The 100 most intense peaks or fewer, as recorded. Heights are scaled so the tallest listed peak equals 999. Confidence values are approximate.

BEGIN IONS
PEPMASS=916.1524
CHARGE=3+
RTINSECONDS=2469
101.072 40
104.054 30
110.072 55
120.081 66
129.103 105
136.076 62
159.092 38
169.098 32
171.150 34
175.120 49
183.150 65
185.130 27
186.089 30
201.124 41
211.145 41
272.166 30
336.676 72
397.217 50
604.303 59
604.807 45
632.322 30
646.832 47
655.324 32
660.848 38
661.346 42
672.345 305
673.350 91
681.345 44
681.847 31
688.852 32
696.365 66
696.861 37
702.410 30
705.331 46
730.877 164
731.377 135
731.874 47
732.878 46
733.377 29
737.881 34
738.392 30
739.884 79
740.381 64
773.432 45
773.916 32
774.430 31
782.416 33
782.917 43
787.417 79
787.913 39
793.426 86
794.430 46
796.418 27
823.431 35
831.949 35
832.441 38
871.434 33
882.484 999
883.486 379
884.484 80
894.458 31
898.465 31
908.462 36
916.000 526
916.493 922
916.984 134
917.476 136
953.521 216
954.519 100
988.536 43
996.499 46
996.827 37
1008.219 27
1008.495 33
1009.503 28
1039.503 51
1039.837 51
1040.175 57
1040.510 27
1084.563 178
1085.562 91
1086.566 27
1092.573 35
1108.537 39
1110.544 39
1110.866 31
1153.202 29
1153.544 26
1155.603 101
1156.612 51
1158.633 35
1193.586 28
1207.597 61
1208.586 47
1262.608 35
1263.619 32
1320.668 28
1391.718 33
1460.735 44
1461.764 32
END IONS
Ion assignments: 175.12 y1 +R, 672.35 y7, 336.68 y7 2+, 882.48 y9 +PI, 953.52 y10 +A, 1084.56 y11 +M, 1155.60 y12 +A, 1092.57 b10, 1207.60 b11 +D, 604.30 b11 2+, 1320.67 b12 +L, 660.85 b12 2+, 1391.72 b13 +A, 696.37 b13 2+, 739.88 b14 2+ +S, 796.42 b15 2+ +L, 831.95 b16 2+ +A, 655.32 y7-NH3, 1460.74 b14-H2O, 730.88 b14-H2O 2+, 787.42 b15-H2O 2+, 823.43 b16-NH3 2+, 171.15 a2, 169.10 internal AP, 183.15 internal PI-CO, 185.13 internal LA, 186.09 internal AN, 201.12 internal SL, 211.15 internal PI, 101.07 Q immonium, 104.05 M immonium, 110.07 H immonium, 604.81 b11 2+ M+1, 661.35 b12 2+ M+1, 673.35 y7 M+1, 696.86 b13 2+ M+1, 731.38 b14-H2O 2+ M+1, 731.87 b14-H2O 2+ M+2, 740.38 b14 2+ M+1, 787.91 b15-H2O 2+ M+1, 883.49 y9 M+1, 884.48 y9 M+2, 954.52 y10 M+1, 1085.56 y11 M+1, 1086.57 y11 M+2, 1156.61 y12 M+1
Putative peptide: VVDEQTHLGLDLASLAMAPIPAANSGR - 0.99
Modifications: none
Matched intensity: 54%
Cleavages seen: 11 of 26
Source protein: Peptidase, M23/M37 family (DVU_1851, Q72AY9)
Residues: 319-345
Taxon: Nitratidesulfovibrio vulgaris
Precursor neutral mass: 2745.435 Da
Order not shown by the fragments: V1-L10, P19-I20, P21-G26

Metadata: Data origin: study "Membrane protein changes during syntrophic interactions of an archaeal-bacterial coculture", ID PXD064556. Organisms in this study: Nitratidesulfovibrio vulgaris str. Hildenborough and Methanococcus maripaludis S2. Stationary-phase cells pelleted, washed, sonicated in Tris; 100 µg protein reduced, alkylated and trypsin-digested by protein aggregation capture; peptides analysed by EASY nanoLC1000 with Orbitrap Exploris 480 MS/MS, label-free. Sample conditions: material: whole cells; medium: CCMA medium, anaerobic, 37 °C; time: stationary phase. Enzyme used for proteolysis: trypsin. Fragmentation: HCD; instrument: Orbitrap Exploris 480.